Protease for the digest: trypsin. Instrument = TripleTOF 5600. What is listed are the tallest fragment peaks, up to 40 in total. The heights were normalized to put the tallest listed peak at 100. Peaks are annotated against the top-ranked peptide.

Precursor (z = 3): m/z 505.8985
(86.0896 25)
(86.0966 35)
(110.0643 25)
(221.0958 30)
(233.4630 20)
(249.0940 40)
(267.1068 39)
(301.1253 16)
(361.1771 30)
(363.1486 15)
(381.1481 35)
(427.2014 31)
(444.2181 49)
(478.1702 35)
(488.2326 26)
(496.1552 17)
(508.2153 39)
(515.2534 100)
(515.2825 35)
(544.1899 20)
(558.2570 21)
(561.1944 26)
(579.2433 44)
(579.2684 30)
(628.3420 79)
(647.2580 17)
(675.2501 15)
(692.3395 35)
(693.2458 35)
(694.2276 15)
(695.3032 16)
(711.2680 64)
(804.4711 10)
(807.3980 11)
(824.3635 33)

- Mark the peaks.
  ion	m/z
y5-CH4SO	515.2534
y6-CH4SO	628.3420
b6	711.2680
y4-CH4SO	444.2181
y5	579.2433
b2-H2O	249.0940
b2	267.1068
y4	508.2153
immonium L/I	86.0966
b3	381.1481
b4-H2O	478.1702
y6	692.3395
b6-H2O	693.2458
b7	824.3635
y3	361.1771
b6-NH3	694.2276

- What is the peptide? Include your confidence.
  * EHNDTNILAM[+15.9949]GER	99%